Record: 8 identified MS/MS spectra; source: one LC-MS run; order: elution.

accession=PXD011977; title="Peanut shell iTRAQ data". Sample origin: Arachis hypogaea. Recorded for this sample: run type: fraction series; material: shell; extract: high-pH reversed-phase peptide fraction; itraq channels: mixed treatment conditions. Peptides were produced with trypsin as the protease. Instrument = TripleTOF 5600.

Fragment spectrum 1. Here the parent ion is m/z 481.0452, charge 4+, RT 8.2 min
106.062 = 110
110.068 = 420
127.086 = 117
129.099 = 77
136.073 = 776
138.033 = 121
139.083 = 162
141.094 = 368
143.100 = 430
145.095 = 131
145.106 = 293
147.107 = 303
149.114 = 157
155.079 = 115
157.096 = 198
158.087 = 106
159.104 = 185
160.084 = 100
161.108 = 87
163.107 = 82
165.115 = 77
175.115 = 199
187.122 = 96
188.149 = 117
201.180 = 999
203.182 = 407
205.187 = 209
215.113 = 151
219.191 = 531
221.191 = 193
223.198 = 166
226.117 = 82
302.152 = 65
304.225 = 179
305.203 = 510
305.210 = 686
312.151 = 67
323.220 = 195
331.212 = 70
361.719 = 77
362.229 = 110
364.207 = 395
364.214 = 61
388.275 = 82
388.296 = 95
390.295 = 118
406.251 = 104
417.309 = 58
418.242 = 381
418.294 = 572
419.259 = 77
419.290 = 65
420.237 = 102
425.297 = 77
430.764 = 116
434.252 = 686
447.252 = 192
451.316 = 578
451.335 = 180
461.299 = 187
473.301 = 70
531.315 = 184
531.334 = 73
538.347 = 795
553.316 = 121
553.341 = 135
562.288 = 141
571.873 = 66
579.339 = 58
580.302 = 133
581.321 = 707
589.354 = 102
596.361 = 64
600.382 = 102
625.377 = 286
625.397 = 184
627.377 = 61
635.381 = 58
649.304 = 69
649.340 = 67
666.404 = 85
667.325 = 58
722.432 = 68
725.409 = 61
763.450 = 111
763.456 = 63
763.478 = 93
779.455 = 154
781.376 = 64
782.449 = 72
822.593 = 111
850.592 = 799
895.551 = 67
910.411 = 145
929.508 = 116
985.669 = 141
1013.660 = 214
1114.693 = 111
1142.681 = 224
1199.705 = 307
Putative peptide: (+304.21)-IK(+304.21)YEGPSSK(+304.21)
Match confidence: almost certain, 99%
Mods: an iTRAQ 8-plex tag on the N-terminus, an iTRAQ 8-plex tag on K2 and an iTRAQ 8-plex tag on K9 | Elemental formula: C66[13C]21H145N20[15N]3O24 | Precursor error: +3.6 ppm | Bond coverage: 8 of 8 | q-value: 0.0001 | Stretches of unproven order: none
Peak assignments:
b2 850.592
y2 538.347
imm(Y) 136.073
cleaved tag 305.210
y1 451.316
b1 418.294
b5 1199.705
y3 625.377
b3 1013.660
y5 779.455
a3 985.669
a1 390.295
a2 822.593
y4++ 361.719
y4 722.432
internal K(+304.21)YE 725.409

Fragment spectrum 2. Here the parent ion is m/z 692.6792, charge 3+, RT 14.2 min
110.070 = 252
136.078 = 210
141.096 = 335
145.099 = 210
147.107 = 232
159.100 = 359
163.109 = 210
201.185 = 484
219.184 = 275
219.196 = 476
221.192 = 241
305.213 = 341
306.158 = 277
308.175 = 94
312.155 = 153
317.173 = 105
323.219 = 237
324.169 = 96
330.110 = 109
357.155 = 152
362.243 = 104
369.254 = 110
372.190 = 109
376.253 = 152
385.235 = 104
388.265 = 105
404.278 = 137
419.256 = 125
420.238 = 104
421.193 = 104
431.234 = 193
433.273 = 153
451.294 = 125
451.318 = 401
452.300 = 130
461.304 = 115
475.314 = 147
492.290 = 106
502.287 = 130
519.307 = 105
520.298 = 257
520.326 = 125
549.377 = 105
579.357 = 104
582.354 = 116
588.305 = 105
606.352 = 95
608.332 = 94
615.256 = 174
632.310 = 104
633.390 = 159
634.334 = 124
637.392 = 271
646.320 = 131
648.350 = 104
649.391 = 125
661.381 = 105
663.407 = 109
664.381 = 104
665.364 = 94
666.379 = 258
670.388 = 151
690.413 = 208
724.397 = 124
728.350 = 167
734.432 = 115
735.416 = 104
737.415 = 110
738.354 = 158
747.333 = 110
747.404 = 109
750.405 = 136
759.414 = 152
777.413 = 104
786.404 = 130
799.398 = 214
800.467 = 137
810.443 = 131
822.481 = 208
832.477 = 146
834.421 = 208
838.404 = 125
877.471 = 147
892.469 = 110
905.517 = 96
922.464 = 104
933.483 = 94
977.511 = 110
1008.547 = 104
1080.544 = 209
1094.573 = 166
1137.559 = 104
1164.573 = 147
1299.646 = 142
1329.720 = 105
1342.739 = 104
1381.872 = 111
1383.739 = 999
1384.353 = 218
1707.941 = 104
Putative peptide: (+304.21)-GSALGSQGSDIAIGHDMR
Match confidence: highly likely, 90%
Mods: an iTRAQ 8-plex tag on the N-terminus | Elemental formula: C78[13C]7H142N27[15N]O30S | Precursor error: -10.3 ppm | Bond coverage: 10 of 17 | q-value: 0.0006 | Protein match: GLTSCR protein conserved domain-containing protein (Ahy_A03g016079, A0A445E283) | Stretches of unproven order: G1-A3, S6-Q7, G8-D10, G14-H15, M17-R18
Peak assignments:
cleaved tag 305.213
y2 306.158
b3 520.298
imm(H) 110.070
y7 799.398
b5 690.413
y5 615.256
y6 728.350
b4 633.390
b10 1164.573
b3-H2O 502.287
y3 421.193
b7 905.517

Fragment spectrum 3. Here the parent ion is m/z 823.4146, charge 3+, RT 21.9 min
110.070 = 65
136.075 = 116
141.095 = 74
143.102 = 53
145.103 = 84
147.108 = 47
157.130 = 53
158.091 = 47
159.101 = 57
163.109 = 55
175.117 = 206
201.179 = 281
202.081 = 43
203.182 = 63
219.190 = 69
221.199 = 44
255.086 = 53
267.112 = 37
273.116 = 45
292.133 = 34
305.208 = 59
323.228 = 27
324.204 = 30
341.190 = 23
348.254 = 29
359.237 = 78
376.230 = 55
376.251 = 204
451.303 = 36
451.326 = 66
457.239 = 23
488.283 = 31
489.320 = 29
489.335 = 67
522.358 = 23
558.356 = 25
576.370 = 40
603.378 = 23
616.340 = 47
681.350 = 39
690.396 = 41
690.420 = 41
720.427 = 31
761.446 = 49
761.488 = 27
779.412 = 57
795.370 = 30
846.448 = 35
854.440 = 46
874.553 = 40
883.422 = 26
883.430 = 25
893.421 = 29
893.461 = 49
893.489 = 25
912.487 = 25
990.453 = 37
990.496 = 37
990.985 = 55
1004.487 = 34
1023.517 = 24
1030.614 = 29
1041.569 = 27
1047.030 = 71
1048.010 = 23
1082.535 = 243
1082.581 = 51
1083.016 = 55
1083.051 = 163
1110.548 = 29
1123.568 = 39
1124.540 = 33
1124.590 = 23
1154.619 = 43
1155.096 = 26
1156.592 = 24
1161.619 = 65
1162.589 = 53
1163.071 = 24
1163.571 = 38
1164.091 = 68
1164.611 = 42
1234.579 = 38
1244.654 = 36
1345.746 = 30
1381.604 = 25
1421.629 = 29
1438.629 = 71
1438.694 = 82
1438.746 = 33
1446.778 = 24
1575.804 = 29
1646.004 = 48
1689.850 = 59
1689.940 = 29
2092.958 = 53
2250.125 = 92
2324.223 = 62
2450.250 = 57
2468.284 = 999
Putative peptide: (+304.21)-AISNALRGEETENYQEAIR
Match confidence: almost certain, 99%
Mods: an iTRAQ 8-plex tag on the N-terminus | Elemental formula: C97[13C]7H170N31[15N]O37 | Precursor error: -15.8 ppm | Bond coverage: 15 of 18 | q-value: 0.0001 | Protein match: Protein argonaute (Ahy_A07g031552, A0A445C479) | Stretches of unproven order: L6-R7, A17-I18
Peak assignments:
b17-NH3++ 1082.535
y1 175.117
b1 376.251
imm(Y) 136.075
y3 359.237
y12 1438.629
y18++ 1047.030
b2 489.335
b13 1689.850
y6 779.412
b15++ 990.985
b5 761.446
y7 893.461
y1-NH3 158.091
y5 616.340
b4 690.420
b3 576.370
y10-H2O 1234.579
y8-H2O 1004.487
y4 488.283
b10 1345.746
a1 348.254
b12 1575.804
b7 1030.614
y12-NH3 1421.629
b3-H2O 558.356
y11 1381.604
b11 1446.778

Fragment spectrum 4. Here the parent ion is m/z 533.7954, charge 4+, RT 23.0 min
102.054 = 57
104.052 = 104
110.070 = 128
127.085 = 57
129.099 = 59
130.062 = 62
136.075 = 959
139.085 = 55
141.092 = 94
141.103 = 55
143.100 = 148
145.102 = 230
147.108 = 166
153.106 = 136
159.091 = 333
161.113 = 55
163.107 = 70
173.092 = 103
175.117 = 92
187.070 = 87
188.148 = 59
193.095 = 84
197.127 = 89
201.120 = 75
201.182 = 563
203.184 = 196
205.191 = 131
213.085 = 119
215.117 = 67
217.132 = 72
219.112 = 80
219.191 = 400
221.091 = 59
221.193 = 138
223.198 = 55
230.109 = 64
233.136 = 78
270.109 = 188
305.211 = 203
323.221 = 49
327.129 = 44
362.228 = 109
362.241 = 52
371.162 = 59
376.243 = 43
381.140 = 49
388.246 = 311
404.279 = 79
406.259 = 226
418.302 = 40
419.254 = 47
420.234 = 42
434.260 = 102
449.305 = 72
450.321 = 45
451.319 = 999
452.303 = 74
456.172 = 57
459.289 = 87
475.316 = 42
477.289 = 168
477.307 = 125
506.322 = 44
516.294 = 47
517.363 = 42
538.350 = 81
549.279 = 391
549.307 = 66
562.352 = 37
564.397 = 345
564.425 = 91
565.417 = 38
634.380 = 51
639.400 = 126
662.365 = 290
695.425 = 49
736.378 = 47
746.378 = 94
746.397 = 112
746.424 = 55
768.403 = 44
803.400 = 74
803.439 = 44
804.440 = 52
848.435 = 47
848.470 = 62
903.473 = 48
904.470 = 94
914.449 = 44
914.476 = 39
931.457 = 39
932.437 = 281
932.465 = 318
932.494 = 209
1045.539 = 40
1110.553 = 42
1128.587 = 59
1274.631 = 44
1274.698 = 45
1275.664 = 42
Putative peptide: (+304.21)-TAGPDGEITAGYMLK(+304.21)
Match confidence: almost certain, 99%
Mods: an iTRAQ 8-plex tag on the N-terminus and an iTRAQ 8-plex tag on K15 | Elemental formula: C80[13C]14H154N22[15N]2O29S | Precursor error: +3.8 ppm | Bond coverage: 10 of 14 | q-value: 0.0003 | Stretches of unproven order: G3-D5, T9-G11
Peak assignments:
y1 451.319
imm(Y) 136.075
y2 564.397
b7 932.465
b1 406.259
cleaved tag 305.211
internal GPD 270.109
b2 477.289
b5 746.397
imm(M) 104.052
b2-H2O 459.289
b6 803.400
a2 449.305
b9-H2O 1128.587
imm(E) 102.054
y3 695.425
b11 1274.631
internal GPDG 327.129
a3 506.322
b7-H2O 914.449
b8 1045.539

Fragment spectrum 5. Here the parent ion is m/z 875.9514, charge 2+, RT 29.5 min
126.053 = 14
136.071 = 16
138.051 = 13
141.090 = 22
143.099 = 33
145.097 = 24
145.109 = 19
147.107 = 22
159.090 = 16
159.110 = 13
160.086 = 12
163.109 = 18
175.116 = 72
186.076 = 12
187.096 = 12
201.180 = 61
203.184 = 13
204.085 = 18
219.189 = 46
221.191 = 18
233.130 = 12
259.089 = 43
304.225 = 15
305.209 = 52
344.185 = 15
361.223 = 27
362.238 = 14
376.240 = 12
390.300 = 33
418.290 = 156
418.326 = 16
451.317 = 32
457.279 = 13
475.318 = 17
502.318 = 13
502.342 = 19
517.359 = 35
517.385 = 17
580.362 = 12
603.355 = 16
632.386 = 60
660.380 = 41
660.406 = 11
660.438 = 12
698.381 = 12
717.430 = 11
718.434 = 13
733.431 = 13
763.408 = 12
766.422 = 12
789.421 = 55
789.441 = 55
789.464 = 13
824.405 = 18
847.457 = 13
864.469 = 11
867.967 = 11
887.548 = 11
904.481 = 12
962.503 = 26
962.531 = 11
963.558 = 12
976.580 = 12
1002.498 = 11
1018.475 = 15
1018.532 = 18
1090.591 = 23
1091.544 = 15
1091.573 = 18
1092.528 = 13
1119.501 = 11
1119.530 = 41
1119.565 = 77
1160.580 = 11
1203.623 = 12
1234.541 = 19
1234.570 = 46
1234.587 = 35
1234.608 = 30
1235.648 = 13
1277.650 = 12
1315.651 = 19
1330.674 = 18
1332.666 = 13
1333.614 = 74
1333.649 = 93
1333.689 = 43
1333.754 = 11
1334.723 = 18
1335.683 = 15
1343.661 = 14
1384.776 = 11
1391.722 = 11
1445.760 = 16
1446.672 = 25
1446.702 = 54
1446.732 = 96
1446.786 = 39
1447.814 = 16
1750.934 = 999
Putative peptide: (+304.21)-IVDTNDEWISVR
Match confidence: almost certain, 99%
Mods: an iTRAQ 8-plex tag on the N-terminus | Elemental formula: C70[13C]7H123N20[15N]O25 | Precursor error: -18.4 ppm | Bond coverage: 9 of 11 | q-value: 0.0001 | Stretches of unproven order: N5-D6, S10-V11
Peak assignments:
b1 418.290
y11 1333.649
y1 175.116
b3 632.386
y6 789.421
cleaved tag 305.209
y10 1234.570
y9 1119.530
y5 660.380
b2 517.359
a1 390.300
y3 361.223
b6 962.503
y11-H2O 1315.651
imm(W) 159.090
b7 1091.544
y3-NH3 344.185
y8 1018.475
b4 733.431
y4-NH3 457.279
b8 1277.650

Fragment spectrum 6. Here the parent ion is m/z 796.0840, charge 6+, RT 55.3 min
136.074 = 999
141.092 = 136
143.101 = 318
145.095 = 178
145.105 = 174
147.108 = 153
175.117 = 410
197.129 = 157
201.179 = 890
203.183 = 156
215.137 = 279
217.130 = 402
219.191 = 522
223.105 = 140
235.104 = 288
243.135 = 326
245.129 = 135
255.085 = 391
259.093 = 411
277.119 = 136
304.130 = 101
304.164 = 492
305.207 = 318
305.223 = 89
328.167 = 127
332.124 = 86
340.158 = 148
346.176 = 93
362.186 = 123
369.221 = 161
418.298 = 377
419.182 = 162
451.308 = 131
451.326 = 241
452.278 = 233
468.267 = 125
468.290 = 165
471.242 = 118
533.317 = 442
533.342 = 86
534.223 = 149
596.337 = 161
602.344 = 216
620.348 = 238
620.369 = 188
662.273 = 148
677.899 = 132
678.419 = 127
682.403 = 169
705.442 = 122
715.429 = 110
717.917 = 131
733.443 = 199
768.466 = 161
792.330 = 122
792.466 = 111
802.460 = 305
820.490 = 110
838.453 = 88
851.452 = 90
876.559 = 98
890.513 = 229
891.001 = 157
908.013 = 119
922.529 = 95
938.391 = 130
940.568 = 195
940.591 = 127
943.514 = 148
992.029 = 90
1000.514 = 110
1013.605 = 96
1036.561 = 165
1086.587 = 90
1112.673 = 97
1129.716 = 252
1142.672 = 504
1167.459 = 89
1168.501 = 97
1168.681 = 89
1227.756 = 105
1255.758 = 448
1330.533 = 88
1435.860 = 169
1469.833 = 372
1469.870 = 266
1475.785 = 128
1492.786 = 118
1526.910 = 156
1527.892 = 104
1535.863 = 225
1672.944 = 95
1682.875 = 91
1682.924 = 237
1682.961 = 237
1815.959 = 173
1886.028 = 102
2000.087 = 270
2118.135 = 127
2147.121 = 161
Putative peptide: (+304.21)-FK(+304.21)EELVDGSSNANFVLELDFEPFTASFPRPTLNK(+304.21)
Match confidence: highly likely, 90%
Mods: an iTRAQ 8-plex tag on the N-terminus, an iTRAQ 8-plex tag on K2 and an iTRAQ 8-plex tag on K34 | Elemental formula: C198[13C]21H336N51[15N]3O64 | Precursor error: -14.9 ppm | Bond coverage: 16 of 33 | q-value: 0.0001 | Stretches of unproven order: K2-E3, V6-D7, G8-A12, V15-E21, S26-F27, P28-R29, P30-N33
Peak assignments:
b4 1142.672
b5 1255.758
b7 1469.833
b13 2000.087
y7 1129.716
y1 451.326
y12 1682.961
b10-H2O 1682.924
b1 452.278
y13++ 890.513
y11 1535.863
y9++ 682.403
b14 2147.121
b12++ 943.514
y10++ 717.917
internal PFT-H2O 328.167
b13++ 1000.514
a5 1227.756
b12 1886.028
y5 876.559
y7-NH3 1112.673
b3 1013.605
internal PFT 346.176
b13-NH3++ 992.029

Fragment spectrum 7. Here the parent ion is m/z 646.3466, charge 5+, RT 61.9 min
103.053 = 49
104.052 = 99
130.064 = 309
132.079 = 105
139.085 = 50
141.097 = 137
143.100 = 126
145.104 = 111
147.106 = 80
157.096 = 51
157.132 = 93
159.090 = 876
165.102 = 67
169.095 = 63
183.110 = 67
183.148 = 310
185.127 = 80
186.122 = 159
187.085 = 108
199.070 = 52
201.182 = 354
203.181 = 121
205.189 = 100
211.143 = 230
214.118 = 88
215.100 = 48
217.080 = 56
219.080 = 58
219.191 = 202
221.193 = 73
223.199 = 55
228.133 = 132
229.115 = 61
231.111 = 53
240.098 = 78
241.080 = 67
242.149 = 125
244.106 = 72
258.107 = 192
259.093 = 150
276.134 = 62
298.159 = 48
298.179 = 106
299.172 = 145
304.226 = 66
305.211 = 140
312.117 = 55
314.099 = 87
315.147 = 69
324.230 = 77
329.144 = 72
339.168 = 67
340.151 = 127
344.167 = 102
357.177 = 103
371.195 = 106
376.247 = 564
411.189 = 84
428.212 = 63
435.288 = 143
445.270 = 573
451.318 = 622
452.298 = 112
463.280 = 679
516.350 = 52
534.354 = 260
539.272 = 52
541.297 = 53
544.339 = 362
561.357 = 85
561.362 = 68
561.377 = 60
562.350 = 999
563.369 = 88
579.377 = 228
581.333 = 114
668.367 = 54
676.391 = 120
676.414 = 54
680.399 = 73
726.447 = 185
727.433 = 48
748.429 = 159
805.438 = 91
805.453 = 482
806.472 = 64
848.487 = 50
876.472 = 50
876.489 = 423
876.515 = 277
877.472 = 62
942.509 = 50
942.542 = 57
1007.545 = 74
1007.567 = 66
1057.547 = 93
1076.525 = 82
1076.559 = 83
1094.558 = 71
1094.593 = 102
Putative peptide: (+304.21)-ASVWGAMSPIIQEVALNVDSEFQK(+304.21)
Match confidence: almost certain, 99%
Mods: an iTRAQ 8-plex tag on the N-terminus and an iTRAQ 8-plex tag on K24 | Elemental formula: C131[13C]14H231N35[15N]2O43S | Precursor error: -5.9 ppm | Bond coverage: 12 of 23 | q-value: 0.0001 | Stretches of unproven order: M7-S8, P9-V18, S20-E21
Peak assignments:
b3 562.350
imm(W) 159.090
b2 463.280
y1 451.318
b2-H2O 445.270
b1 376.247
b5 805.453
b6 876.489
b3-H2O 544.339
internal PI-CO 183.148
a3 534.354
internal PI 211.143
y2 579.377
internal QE 258.107
y3 726.447
b4 748.429
internal NV-CO 186.122
internal ALN 299.172
a2 435.288
cleaved tag 305.211
internal LN 228.133
internal IQ 242.149
internal PIIQE 581.333
internal IQE 371.195
internal QEV 357.177
imm(M) 104.052
y6 1057.547
internal NV 214.118
b8-H2O 1076.559
internal AL 185.127
internal QE-H2O 240.098
internal PII 324.230
internal PIIQEV 680.399
internal NVD 329.144
internal WG 244.106
b8 1094.558
internal WGA 315.147
y2-H2O 561.362
internal QEV-H2O 339.168
internal QEVA 428.212
internal FQ 276.134
internal MS 219.080
internal SE 217.080
internal SE-H2O 199.070
a6 848.487
y5 942.509

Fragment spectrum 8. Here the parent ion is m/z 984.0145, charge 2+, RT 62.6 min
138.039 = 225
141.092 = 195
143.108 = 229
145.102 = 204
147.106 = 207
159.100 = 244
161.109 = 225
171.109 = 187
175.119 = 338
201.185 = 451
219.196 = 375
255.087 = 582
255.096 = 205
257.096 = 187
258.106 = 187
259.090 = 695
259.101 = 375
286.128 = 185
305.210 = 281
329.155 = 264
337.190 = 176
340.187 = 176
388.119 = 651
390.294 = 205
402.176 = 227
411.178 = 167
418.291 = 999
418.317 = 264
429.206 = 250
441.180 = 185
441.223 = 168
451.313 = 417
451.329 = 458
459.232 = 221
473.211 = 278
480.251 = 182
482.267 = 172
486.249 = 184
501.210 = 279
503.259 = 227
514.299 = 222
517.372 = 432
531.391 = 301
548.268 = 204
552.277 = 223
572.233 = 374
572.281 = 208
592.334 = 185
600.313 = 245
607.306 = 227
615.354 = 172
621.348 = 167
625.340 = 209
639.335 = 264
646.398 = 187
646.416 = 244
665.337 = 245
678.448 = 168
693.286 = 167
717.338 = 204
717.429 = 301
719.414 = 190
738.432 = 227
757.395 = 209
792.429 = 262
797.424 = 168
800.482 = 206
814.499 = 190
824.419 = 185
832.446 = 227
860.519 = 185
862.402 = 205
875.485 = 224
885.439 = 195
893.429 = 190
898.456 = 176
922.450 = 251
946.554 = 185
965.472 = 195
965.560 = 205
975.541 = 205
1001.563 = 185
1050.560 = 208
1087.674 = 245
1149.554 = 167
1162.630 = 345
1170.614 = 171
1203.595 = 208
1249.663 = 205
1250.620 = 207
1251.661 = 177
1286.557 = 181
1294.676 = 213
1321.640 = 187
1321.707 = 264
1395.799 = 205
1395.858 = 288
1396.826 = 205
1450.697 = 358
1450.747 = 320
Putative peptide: (+304.21)-IVEATVEEIQAAFSR
Match confidence: almost certain, 99%
Mods: an iTRAQ 8-plex tag on the N-terminus | Elemental formula: C80[13C]7H143N22[15N]O28 | Precursor error: -27.1 ppm | Bond coverage: 7 of 14 | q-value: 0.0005 | Stretches of unproven order: T5-E8, I9-A11, A12-S14
Peak assignments:
b1 418.291
b2 517.372
y13 1450.697
y1 175.119
b4 717.429
cleaved tag 305.210
y7 792.429
b3 646.416
y11 1250.620
b5-H2O 800.482
a1 390.294
p-NH3++ 975.541
y13-NH3++ 717.338
y12 1321.640
y4 480.251